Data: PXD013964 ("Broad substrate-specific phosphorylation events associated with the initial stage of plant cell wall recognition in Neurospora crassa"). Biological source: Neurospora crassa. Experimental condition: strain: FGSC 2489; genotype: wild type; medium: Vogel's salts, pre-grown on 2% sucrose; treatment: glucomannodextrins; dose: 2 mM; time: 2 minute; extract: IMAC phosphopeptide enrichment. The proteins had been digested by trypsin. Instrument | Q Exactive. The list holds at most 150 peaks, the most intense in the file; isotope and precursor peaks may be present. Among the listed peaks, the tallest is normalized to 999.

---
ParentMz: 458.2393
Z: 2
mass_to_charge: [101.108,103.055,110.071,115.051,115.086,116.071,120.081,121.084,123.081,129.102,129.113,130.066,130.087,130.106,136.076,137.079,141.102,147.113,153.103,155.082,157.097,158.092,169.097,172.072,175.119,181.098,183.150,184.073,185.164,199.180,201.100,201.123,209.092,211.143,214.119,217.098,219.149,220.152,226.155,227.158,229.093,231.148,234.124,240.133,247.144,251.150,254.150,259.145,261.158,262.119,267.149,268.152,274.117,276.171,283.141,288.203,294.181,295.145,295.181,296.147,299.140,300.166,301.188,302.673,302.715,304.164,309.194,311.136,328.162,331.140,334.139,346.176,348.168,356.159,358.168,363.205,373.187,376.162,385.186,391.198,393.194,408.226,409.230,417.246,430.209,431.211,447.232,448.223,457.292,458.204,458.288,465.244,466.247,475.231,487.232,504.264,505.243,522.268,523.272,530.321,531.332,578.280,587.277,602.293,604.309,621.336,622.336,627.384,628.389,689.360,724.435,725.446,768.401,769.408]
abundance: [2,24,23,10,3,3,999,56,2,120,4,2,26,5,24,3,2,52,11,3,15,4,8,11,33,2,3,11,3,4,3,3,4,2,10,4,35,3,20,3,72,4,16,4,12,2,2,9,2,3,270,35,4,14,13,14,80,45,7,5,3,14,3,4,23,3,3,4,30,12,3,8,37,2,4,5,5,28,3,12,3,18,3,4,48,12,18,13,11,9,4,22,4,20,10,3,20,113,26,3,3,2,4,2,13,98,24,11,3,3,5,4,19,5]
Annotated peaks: y(1) = 147.113, y(2) = 294.181, y(3) = 408.226, y(4) = 465.244, y(5) = 522.268, y(6) = 621.336, y(7) = 768.401, b(2) = 295.145, y(1)-H2O = 129.102, y(1)-NH3 = 130.087, y(2)-H2O = 276.171, y(3)-NH3 = 391.198, y(4)-H2O = 447.232, y(4)-NH3 = 448.223, y(5)-NH3 = 505.243, y(6)-NH3 = 604.309, a(2) = 267.149, internal-GG = 115.051, internal-VG = 157.097, internal-GN = 172.072, internal-VGG = 214.119, internal-FV-CO = 219.149, internal-GGN = 229.093, internal-NF-CO = 234.124, internal-FV = 247.144, internal-NF = 262.119, internal-FVG = 304.164, internal-VGGN = 328.162, internal-GGNF = 376.162, imm(K) = 101.108, imm(F) = 120.081, imm(F) isotope = 121.084, internal-FV-CO isotope = 220.152, a(2) isotope = 268.152, y(2) isotope = 295.181, b(2) isotope = 296.147, y(3) isotope = 409.230, y(4) isotope = 466.247, y(5) isotope = 523.272, y(6) isotope = 622.336, y(7) isotope = 769.408
Suggested sequence: FFVGGNFK, probability 0.99
Modified residues: none
Monoisotopic mass: 914.4650 Da
Error: -1.1 ppm
Backbone bonds with an ion: 7 of 7
Organism: Neurospora crassa
Neutral mass: 914.464 Da